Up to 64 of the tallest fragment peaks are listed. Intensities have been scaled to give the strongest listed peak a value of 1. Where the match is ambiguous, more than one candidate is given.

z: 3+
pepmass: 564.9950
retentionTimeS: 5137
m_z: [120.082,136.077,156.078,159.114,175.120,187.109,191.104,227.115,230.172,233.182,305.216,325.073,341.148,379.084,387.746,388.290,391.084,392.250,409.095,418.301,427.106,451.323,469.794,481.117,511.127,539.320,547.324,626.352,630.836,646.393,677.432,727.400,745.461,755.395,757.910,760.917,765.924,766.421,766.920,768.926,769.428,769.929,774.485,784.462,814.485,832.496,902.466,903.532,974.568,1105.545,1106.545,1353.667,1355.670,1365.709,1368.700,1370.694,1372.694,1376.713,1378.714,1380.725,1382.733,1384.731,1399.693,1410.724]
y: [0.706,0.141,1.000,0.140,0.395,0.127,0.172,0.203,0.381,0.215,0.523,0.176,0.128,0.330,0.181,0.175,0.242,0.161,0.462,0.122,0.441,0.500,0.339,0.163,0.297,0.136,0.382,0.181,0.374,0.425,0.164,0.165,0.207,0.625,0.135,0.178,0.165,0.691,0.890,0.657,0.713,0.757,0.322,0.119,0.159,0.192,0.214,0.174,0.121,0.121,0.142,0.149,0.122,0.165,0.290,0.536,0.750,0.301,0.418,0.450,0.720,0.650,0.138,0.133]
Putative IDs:
1. [TMTpro]-SFSEFPSRK[TMTpro] (99%)
Precursor error: +8.2 ppm
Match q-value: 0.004
Measured neutral mass: 1691.963 Da
What each peak is: 120.08 [immonium F], 305.22 [tag ion], 387.75 [y(4)-NH3++], 392.25 [b(1)], 451.32 [y(1)], 469.79 [y(5)++], 539.32 [b(2)], 626.35 [b(3)], 677.43 [y(3)-NH3], 727.40 [a(4)], 755.40 [b(4)], 774.49 [y(4)-NH3], 902.47 [b(5)]

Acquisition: Sample origin: Mus musculus. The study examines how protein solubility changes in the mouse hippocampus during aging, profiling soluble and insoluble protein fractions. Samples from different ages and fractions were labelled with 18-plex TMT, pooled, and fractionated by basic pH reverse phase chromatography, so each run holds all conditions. The digest was prepared with trypsin. MS/MS on Orbitrap Exploris 480, fragmentation by HCD.